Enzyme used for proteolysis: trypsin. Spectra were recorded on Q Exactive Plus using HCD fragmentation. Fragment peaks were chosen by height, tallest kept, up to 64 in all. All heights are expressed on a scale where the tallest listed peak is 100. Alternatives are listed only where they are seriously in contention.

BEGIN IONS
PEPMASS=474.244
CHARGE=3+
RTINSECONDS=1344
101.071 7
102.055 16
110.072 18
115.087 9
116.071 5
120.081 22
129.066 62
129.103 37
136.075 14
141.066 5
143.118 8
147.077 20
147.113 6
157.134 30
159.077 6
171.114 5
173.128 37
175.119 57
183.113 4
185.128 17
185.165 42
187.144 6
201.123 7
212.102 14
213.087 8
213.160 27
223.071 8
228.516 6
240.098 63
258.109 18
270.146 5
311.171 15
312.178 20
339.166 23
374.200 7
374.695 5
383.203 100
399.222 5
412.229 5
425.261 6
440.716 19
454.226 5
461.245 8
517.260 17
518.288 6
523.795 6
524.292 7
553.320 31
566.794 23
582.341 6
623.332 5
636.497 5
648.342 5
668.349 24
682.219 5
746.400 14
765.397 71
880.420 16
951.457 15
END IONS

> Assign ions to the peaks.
{"y1 +R": 175.12, "y2 +H": 312.18, "y3 +L": 425.26, "y4 +Q": 553.32, "y5 +D": 668.35, "y6 +P": 765.40, "y6 2+": 383.20, "y7 +D": 880.42, "y7 2+": 440.72, "y8 +A": 951.46, "b2 +EQ": 258.11, "y6-H2O 2+": 374.20, "y6-NH3 2+": 374.70, "b2-H2O": 240.10, "b3-H2O": 339.17, "a1": 102.06, "internal LA-CO": 157.13, "internal LA": 185.13, "internal VL-CO": 185.17, "internal DP": 213.09, "internal VL": 213.16, "internal VLAD": 399.22, "internal PDQL": 454.23, "Imm-Q": 101.07, "Imm-H": 110.07}

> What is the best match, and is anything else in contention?
EQVLADPDQLHR
Estimated probability: 0.99

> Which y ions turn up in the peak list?
y1, y2, y3, y4, y5, y6, y7 and y8.

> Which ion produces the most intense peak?
m/z 383.203 is y6 2+: the last 6 residues (PDQLHR), charge 2+.

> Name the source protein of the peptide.
histidine kinase (cenK, A0A0H3C509), residues 364 to 375.

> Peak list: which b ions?
b2.